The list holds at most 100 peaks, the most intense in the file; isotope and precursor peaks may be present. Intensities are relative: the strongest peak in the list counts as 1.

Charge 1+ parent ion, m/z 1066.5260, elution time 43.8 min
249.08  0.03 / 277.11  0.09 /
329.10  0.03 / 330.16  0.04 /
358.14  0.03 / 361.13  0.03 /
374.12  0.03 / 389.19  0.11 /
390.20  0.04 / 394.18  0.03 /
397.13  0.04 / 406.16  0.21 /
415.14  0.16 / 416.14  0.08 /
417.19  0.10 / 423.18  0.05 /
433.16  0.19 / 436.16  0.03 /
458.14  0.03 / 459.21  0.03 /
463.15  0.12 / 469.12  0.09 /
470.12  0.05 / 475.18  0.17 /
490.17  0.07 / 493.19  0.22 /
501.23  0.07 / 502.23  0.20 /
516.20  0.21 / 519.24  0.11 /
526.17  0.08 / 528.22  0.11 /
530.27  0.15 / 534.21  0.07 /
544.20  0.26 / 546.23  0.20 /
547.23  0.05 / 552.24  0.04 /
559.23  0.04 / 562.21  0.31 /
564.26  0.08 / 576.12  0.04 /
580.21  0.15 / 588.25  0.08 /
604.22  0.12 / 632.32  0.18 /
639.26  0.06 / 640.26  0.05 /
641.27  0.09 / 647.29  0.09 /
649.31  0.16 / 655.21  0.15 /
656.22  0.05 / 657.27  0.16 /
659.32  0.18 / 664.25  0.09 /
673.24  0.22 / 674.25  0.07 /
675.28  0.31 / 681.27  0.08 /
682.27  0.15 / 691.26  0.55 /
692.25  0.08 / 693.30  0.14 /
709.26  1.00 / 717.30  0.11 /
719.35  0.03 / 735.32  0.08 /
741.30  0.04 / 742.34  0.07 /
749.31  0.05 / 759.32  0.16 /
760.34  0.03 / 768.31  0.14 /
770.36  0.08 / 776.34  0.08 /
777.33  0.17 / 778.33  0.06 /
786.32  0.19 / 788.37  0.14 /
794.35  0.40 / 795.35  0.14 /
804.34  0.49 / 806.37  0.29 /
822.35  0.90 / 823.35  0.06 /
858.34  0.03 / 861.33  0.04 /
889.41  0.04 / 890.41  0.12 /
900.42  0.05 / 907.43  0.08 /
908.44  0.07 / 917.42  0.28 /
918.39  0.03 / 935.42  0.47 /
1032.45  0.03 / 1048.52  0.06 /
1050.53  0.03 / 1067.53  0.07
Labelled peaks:
277.11 → b2
330.16 → internal SEI
406.16 → b3
417.19 → internal SSEI
433.16 → internal EESS
475.18 → b4-H2O
493.19 → b4
562.21 → b5-H2O
580.21 → b5
681.27 → a6
709.26 → b6
794.35 → a7
795.35 → a7 iso1
804.34 → b7-H2O
822.35 → b7
823.35 → b7 iso1
907.43 → a8
908.44 → a8 iso1
917.42 → b8-H2O
935.42 → b8
1048.52 → p-H2O
Top candidate: FEESSEILL (0.99)
Modifications: none; Molecular formula: C48H75N9O18; Monoisotopic mass: 1065.5230 Da; Explained intensity: 41%; Backbone bonds with an ion: 7 of 8; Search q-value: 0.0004; Protein: Prolyl 3-hydroxylase OGFOD1 (OGFOD1, Q8N543); Organism: Homo sapiens; Precursor neutral mass: 1065.519 Da; Residues the ladder does not order: F1-E2

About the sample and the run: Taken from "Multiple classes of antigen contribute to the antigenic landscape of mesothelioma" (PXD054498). Sample from Homo sapiens. Conditions of this sample: material: pleural effusion cells; clinical group: epithelioid malignant pleural mesothelioma; extract: HLA class I peptides (W6/32 immunoprecipitation). Which protease was used? None; the peptides were measured undigested. Spectrometer: Bruker Daltonics timsTOF series.